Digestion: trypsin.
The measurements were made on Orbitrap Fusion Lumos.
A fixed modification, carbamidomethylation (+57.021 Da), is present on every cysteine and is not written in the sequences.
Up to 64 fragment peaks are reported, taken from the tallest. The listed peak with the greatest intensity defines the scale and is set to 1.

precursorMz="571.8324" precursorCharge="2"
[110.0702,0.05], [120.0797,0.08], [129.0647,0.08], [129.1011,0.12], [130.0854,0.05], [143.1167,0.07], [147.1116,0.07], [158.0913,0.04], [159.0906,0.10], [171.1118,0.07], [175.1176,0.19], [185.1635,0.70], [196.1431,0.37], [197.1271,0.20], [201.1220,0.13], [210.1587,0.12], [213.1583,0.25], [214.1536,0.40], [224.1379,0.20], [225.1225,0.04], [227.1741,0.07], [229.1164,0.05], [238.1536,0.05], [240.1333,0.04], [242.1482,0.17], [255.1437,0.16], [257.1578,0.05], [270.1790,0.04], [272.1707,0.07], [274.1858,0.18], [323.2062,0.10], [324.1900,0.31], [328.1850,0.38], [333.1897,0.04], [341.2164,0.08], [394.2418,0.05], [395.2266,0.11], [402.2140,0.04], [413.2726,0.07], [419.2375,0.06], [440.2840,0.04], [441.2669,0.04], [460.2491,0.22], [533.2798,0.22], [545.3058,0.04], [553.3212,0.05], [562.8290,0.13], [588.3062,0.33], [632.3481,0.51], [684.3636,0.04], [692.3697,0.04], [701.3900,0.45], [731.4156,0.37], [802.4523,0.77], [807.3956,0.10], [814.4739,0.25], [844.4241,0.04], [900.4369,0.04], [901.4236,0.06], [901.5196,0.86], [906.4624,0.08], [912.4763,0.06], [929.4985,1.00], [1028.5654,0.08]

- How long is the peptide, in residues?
  10 residues.

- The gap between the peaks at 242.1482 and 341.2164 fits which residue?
  The two peaks differ by 99.0682; this matches valine (V), residue mass 99.0684.

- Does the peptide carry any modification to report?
  No, nothing to report.

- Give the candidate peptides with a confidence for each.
  1. QIVAVVNFPR	99%

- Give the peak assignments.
  175.1176 is y1 +R, 272.1707 is y2 +P, 419.2375 is y3 +F, 533.2798 is y4 +N, 632.3481 is y5 +V, 731.4156 is y6 +V, 802.4523 is y7 +A, 901.5196 is y8 +V, 242.1482 is b2 +QI, 341.2164 is b3 +V, 158.0913 is y1-NH3, 255.1437 is y2-NH3, 402.2140 is y3-NH3, 224.1379 is b2-H2O, 225.1225 is b2-NH3, 323.2062 is b3-H2O, 324.1900 is b3-NH3, 394.2418 is b4-H2O, 395.2266 is b4-NH3, 214.1536 is a2, 562.8290 is parent-H2O++, 143.1167 is internal-VA-CO, 171.1118 is internal-VA, 185.1635 is internal-IV-CO, 213.1583 is internal-IV, 270.1790 is internal-VAV, 460.2491 is internal-VVNF, 120.0797 is immonium F

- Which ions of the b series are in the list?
  b2 and b3.

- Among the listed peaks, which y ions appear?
  y1, y2, y3, y4, y5, y6, y7 and y8.